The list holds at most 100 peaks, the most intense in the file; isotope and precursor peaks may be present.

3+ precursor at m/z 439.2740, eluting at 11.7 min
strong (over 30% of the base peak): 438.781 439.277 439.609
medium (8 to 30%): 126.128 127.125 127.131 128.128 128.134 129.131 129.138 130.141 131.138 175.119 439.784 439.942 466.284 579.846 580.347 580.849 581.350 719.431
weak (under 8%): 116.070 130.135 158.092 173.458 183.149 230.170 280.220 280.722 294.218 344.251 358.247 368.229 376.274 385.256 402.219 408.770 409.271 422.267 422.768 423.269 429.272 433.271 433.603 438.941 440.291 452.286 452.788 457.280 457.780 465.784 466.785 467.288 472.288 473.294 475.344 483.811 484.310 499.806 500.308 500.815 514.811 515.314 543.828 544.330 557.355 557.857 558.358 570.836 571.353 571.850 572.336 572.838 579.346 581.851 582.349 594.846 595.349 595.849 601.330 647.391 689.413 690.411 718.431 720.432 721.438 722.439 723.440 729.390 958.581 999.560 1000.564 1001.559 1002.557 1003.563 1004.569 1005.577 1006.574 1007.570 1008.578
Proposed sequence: (tmt)-K(tmt)QESPIR (prob. 0.99)
Formula: C52[13C]8H104N14[15N]2O16; Calculated mass: 1314.8025 Da; Precursor error: -1.8 ppm; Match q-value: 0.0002; Protein: Testis-expressed protein 54 (TEX54, A0A1B0GVG6); Protein's organism: Homo sapiens
Explained peaks: tag reporter 126.128, tag reporter 127.125, tag reporter 127.131, tag reporter 128.128, tag reporter 128.134, tag reporter 129.131, tag reporter 129.138, tag reporter 130.135, tag reporter 130.141, tag reporter 131.138, y(1)-NH3 158.092, y(1) 175.119, whole tag 230.170, b(1)++ 294.218, b(2)++ 358.247, y(3)-NH3 368.229, y(3) 385.256, b(3)++ 422.768, b(3)++ M+1 423.269, p-H2O+++ 433.271, p-NH3+++ 433.603, p+++ 439.277, p+++ M+1 439.609, p+++ M+2 439.942, b(4)-H2O++ 457.280, b(4)-H2O++ M+1 457.780, b(4)++ 466.284, b(4)++ M+1 466.785, b(4)++ M+2 467.288, y(4) 472.288, y(4) M+1 473.294, b(5)++ 514.811, b(5)++ M+1 515.314, b(6)++ 571.353, b(6)++ M+1 571.850, y(5) 601.330, y(6) 729.390

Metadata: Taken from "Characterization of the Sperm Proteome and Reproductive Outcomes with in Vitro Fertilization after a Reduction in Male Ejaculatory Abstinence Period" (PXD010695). Source species: Homo sapiens. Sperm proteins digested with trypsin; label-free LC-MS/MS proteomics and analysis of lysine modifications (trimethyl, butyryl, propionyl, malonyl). Conditions of this sample: material: sperm from semen; clinical group: normal. Proteolysis: trypsin. Spectra were acquired by HCD fragmentation; the instrument was Orbitrap Fusion.